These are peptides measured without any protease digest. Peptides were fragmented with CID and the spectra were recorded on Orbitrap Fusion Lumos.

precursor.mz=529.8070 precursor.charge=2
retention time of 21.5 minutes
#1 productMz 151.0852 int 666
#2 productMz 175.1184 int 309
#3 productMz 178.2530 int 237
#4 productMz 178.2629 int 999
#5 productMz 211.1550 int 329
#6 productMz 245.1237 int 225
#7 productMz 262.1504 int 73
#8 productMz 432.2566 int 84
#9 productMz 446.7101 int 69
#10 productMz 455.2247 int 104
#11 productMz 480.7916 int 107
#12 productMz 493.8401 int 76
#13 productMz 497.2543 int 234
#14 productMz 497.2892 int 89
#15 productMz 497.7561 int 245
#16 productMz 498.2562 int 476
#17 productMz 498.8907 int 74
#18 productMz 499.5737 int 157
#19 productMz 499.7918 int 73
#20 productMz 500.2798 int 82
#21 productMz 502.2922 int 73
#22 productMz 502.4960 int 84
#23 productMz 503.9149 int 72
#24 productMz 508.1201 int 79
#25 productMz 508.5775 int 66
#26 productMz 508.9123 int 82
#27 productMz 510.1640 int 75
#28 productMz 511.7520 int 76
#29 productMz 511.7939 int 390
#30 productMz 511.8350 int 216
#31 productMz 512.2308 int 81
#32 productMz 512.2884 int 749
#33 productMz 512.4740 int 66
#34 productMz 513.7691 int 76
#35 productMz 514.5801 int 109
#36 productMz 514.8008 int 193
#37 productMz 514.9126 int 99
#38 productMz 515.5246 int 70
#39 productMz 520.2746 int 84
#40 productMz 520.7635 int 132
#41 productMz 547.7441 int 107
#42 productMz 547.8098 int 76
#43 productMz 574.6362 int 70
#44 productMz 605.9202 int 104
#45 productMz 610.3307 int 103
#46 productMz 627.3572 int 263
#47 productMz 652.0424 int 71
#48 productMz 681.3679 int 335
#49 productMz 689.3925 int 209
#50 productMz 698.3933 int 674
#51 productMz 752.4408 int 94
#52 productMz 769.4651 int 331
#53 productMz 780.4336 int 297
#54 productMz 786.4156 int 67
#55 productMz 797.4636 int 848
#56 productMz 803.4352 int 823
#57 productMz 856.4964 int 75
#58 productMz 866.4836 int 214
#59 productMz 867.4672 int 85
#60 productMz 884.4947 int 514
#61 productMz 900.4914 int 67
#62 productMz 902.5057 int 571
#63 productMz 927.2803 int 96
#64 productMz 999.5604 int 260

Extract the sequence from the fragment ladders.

The precursor has m/z 529.8070 and charge 2+, which gives a neutral mass of 1057.599 Da.

Stepping through the y ions from the C-terminus, beginning from water plus a proton (19.018):
y1 175.1184: +156.1006 = R
y2 262.1504: +87.0320 = S
y4 432.2566: +170.1062 = a gap consistent with A + V, or G + L/I
y 689.3925: +257.1359 = a gap consistent with A + W, or E + K, or R + T
y 803.4352: +114.0427 = N
y 902.5057: +99.0705 = V
Difference between MH+ and the last y ion: 156.10 = R

b series from the N-terminal end, starting value H+ (1.007):
b 627.3572: +626.3499 = an unread stretch
b 698.3933: +71.0361 = A
b 797.4636: +99.0703 = V
b 884.4947: +87.0311 = S
Spacing between the final b ion and MH+ minus water: 156.10 = R

Together the steps give RVN(257.1359 Da)AVSR, with each open stretch written as its mass.

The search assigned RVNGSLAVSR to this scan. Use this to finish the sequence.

- GSL: calculated 257.138, observed 257.1359
Calculated mass 1057.599 Da; observed 1057.599 Da.

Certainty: 0.99
Marked peaks:
b8 797.4636
y8 803.4352
b7 698.3933
y9 902.5057
b9 884.4947
b7-NH3 681.3679
a8 769.4651
y1 175.1184
b8-NH3 780.4336
b6 627.3572
y2-NH3 245.1237
b9-H2O 866.4836
y7 689.3925
b6-NH3 610.3307
b9-NH3 867.4672
y4 432.2566
a9 856.4964
y2 262.1504
y8-NH3 786.4156